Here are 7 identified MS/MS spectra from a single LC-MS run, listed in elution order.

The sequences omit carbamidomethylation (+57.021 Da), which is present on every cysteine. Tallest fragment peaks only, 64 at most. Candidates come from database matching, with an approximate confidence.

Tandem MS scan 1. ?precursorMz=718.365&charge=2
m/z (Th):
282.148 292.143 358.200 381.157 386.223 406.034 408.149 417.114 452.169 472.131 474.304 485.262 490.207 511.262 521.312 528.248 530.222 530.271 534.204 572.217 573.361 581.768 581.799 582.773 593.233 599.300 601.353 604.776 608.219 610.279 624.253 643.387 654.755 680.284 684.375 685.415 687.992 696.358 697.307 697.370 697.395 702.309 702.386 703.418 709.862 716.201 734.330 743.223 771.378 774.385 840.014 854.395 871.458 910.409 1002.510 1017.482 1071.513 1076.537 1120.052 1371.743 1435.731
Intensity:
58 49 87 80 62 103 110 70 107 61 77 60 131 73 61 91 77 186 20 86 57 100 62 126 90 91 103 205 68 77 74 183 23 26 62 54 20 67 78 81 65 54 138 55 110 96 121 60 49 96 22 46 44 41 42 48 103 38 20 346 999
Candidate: VKHHVTPM(ox)EWR
Estimated probability: 0.90
Modifications: oxidation on M8
Theoretical neutral mass: 1434.7190 Da
Protein: Quinolinate synthase (nadA, B8H2F3)
Residues: 31-41
Annotated peaks: [(734.330, "y5"), (1071.513, "y8"), (604.776, "y9++"), (601.353, "b5"), (771.378, "y6-CH4SO"), (485.262, "b4-NH3"), (573.361, "a5"), (709.862, "precursor-NH3++"), (1435.731, "precursor")]

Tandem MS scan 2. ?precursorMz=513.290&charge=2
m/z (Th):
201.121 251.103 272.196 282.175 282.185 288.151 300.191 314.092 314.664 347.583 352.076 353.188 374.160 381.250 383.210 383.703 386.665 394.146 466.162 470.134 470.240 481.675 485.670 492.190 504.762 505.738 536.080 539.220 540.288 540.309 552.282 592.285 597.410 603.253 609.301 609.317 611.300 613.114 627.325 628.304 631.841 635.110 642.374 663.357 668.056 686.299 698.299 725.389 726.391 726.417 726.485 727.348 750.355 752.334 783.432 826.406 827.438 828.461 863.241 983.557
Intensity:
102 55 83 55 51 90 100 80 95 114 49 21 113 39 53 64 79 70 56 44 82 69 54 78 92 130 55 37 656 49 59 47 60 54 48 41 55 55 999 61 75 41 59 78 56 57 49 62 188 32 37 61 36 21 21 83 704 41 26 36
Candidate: VVTVSPGGPGR
Estimated probability: 0.90
Modifications: none
Theoretical neutral mass: 1024.5665 Da
Protein: SalR-family ligand-binding transcriptional regulator (CCNA_01829, A0A0H3C973)
Residues: 152-162
Annotated peaks: [(540.288, "y6"), (627.325, "y7"), (726.391, "y8"), (827.438, "y9"), (300.191, "b3"), (609.317, "y7-H2O"), (282.185, "b3-H2O"), (381.250, "b4-H2O"), (272.196, "a3")]

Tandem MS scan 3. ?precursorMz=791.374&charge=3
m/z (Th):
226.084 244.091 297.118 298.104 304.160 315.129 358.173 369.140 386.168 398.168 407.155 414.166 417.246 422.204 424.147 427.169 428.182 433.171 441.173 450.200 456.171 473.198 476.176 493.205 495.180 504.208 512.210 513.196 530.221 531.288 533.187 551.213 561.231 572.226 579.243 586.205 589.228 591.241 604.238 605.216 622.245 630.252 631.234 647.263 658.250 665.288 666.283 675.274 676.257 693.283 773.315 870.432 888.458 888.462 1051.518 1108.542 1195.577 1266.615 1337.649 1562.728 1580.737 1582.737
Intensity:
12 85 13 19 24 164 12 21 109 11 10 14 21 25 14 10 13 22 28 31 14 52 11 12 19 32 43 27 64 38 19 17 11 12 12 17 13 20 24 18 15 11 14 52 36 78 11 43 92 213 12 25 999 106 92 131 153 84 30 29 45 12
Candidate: NEAASGYPPYNIERTGENAYR
Estimated probability: 0.90
Modifications: none
Theoretical neutral mass: 2371.0829 Da
Protein: Small heat shock protein (CCNA_02341, A0A0H3CAF1)
Residues: 29-49
Annotated peaks: [(1582.737, "y13"), (244.091, "b2"), (315.129, "b3"), (386.168, "b4"), (473.198, "b5"), (530.221, "b6"), (693.283, "b7"), (1562.728, "b14"), (226.084, "b2-H2O"), (297.118, "b3-H2O"), (298.104, "b3-NH3"), (369.140, "b4-NH3"), (456.171, "b5-NH3"), (512.210, "b6-H2O"), (513.196, "b6-NH3"), (675.274, "b7-H2O"), (676.257, "b7-NH3"), (773.315, "b8-NH3"), (358.173, "a4"), (665.288, "a7")]

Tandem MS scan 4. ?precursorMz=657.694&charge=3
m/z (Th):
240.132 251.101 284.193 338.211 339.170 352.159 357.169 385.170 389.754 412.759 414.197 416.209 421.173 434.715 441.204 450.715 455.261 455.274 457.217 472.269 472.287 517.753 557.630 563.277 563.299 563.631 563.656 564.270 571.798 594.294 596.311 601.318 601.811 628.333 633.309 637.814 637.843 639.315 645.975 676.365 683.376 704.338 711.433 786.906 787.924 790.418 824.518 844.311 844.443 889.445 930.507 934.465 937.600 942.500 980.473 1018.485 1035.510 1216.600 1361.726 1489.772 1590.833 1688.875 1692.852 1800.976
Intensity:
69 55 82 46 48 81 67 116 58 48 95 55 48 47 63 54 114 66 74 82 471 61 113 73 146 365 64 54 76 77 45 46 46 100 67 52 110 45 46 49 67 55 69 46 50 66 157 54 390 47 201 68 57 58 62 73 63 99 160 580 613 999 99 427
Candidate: AVLPTGASVVAFDRDPTVR
Estimated probability: 0.90
Modifications: none
Theoretical neutral mass: 1970.0585 Da
Protein: Ribosomal RNA small subunit methyltransferase H (rsmH, B8H0A2)
Residues: 39-57
Annotated peaks: [(472.287, "y4"), (637.843, "y11++"), (1361.726, "y12"), (1489.772, "y14"), (1590.833, "y15"), (844.443, "y16++"), (563.299, "y16+++"), (1800.976, "y17"), (284.193, "b3"), (455.261, "y4-NH3"), (786.906, "y15-H2O++"), (790.418, "b16-NH3++"), (414.197, "int PTGAS")]
Probably mixed in: SVSLKPVLITSGNLTEASR, 3+, precursor 658.04. Ions: y5 563.277, y6 676.365, b8 824.518, y9 934.465, y10 1035.510

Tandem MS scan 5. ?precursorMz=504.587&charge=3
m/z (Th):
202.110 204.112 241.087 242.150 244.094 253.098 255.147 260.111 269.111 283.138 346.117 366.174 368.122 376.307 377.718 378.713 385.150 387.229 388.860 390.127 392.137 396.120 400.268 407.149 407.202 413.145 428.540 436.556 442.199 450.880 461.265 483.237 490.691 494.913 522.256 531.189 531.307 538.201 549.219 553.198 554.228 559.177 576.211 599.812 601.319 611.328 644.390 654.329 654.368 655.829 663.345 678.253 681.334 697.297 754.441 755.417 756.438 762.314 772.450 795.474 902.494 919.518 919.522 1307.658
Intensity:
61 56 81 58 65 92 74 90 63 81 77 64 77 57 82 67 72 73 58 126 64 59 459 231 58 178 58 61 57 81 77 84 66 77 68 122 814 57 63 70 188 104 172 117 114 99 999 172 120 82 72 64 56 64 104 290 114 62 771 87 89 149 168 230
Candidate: WQDYFQLMKPR
Estimated probability: 0.99
Modifications: none
Theoretical neutral mass: 1510.7391 Da
Protein: Protoheme IX farnesyltransferase (ctaB, Q9A301)
Residues: 20-30
Annotated peaks: [(400.268, "y3"), (531.307, "y4"), (644.390, "y5"), (772.450, "y6"), (919.518, "y7"), (663.345, "y10++"), (255.147, "y2-NH3"), (755.417, "y6-NH3"), (902.494, "y7-NH3"), (1307.658, "y10-H2O"), (654.329, "y10-H2O++"), (413.145, "b3-NH3"), (576.211, "b4-NH3"), (242.150, "int QL"), (244.094, "int QD"), (554.228, "int QDYF")]

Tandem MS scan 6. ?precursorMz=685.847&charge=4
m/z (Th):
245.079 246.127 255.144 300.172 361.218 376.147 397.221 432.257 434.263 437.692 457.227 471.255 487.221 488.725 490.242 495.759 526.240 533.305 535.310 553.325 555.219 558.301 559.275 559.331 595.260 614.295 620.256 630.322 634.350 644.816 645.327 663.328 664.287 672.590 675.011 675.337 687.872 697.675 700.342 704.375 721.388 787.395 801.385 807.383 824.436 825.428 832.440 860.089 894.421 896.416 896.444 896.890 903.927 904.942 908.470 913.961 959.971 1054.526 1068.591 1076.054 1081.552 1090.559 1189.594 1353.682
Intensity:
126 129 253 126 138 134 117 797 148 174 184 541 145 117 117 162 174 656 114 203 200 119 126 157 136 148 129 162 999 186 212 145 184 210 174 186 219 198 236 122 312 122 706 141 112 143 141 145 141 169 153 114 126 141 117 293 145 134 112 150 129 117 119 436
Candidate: KGDAVSGWLCLDKPYDLTSTTAVSR
Estimated probability: 0.90
Modifications: only the fixed ones
Theoretical neutral mass: 2739.3538 Da
Protein: tRNA pseudouridine synthase B (truB, P58063)
Residues: 6-30
Annotated peaks: [(361.218, "y3"), (432.257, "y4"), (533.305, "y5"), (634.350, "y6"), (721.388, "y7"), (913.961, "y16++"), (471.255, "b5"), (801.385, "b8"), (959.971, "b17++"), (825.428, "y15-NH3++"), (904.942, "y16-H2O++"), (1054.526, "y18-H2O++"), (894.421, "b16-H2O++"), (376.147, "int PYD")]

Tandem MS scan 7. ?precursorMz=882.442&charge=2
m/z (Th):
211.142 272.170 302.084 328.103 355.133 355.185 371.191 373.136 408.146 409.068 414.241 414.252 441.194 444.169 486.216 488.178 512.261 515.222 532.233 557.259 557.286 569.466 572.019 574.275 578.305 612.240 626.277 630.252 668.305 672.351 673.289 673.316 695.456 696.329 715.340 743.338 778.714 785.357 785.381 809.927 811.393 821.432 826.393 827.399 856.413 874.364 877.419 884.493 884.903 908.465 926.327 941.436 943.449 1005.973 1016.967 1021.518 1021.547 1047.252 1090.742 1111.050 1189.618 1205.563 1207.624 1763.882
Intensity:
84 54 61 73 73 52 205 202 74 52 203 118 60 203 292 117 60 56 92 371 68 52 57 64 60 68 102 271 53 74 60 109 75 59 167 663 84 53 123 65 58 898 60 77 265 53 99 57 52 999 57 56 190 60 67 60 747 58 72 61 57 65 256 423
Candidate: IAADDAWLSPFYAAPR
Estimated probability: 0.99
Modifications: none
Theoretical neutral mass: 1762.8679 Da
Protein: FAD-linked oxidoreductase (CCNA_01277, A0A0H3C651)
Residues: 374-389
Annotated peaks: [(272.170, "y2"), (414.241, "y4"), (821.432, "y7"), (908.465, "y8"), (1021.547, "y9"), (1207.624, "y10"), (371.191, "b4"), (486.216, "b5"), (557.259, "b6"), (743.338, "b7"), (856.413, "b8"), (943.449, "b9"), (1189.618, "y10-H2O"), (715.340, "a7"), (373.136, "int AADD"), (488.178, "int DDAW")]

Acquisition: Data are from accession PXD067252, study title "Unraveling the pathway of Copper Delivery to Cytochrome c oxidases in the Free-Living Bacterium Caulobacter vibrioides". organism=Caulobacter vibrioides NA1000. The sample: strain: NA1000; material: whole cells. Digestion protease: trypsin. Spectra from timsTOF Pro.